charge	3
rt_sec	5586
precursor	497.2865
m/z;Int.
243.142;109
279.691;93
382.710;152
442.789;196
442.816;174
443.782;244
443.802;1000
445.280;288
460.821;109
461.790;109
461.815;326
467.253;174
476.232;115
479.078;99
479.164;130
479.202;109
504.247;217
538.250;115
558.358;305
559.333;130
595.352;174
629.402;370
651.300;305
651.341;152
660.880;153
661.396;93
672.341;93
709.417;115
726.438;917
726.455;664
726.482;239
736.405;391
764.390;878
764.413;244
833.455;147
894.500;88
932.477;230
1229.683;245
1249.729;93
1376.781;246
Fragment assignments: y4 (445.28) | y5 (558.36) | y5²⁺ (279.69) | y6 (629.40) | y7 (726.46) | y11 (1229.68) | y12 (1376.78) | b6 (764.39) | b6²⁺ (382.71) | b8 (932.48) | y7-NH3 (709.42) | a6 (736.41) | int KDM[+15.9949]I (504.25)
Rank 1: LFKDM[+15.9949]IPAIANKI 99%
PTMs: oxidation on M5; Share of listed intensity explained: 42%; Bond coverage: 6 of 12; Precursor neutral mass: 1488.838 Da; Order not fixed by the main ion series: K3-I6, A10-I13

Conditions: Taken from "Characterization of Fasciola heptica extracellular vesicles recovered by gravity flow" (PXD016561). This one is from Fasciola hepatica. The sample: material: extracellular vesicles from excretory-secretory products; time: adult stage, 5 h culture; extract: gravity flow dialysis isolation. Proteins were digested with trypsin.